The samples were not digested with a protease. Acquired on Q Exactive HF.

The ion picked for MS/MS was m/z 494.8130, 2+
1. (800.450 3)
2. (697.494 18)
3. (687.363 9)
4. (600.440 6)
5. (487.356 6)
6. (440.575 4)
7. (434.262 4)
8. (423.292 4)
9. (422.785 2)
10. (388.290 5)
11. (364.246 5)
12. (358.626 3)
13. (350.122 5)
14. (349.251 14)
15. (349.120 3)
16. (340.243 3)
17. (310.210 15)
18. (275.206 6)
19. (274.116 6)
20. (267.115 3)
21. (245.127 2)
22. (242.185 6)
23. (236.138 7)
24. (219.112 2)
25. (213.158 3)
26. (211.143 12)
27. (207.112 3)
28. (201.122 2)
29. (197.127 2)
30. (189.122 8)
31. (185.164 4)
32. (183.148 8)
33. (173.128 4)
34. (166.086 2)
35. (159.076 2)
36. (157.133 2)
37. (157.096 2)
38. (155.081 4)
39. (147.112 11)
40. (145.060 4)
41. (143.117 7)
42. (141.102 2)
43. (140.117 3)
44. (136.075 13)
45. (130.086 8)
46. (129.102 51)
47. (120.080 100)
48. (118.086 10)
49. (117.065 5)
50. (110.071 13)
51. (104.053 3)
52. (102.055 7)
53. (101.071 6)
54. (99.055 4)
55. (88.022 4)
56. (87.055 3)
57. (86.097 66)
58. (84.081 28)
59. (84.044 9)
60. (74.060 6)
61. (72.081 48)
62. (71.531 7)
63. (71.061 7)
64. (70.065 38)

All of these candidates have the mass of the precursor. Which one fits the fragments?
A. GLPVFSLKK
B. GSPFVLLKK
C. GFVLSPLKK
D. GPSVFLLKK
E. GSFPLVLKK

The answer is GSFPLVLKK, option E. Matched ions (b and y): 3 for A, 6 for B, 3 for C, 4 for D and 9 for E.

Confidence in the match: 99%
Ion assignments:
mz,ion
70.065,imm(P)
72.081,imm(V)
84.081,imm(K-17)
86.097,imm(L/I)
117.065,a(2)
120.080,imm(F)
129.102,y(1)-18
130.086,y(1)-17
145.060,b(2)
147.112,y(1)
183.148,internal PL-28
185.164,internal LV-28
211.143,internal PL
213.158,internal LV
242.185,internal LK
245.127,internal FP
274.116,b(3)-18
275.206,y(2)
310.210,internal PLV
349.251,y(6)^2+
388.290,y(3)
422.785,y(7)^2+
423.292,internal PLVL
487.356,y(4)
600.440,y(5)
697.494,y(6)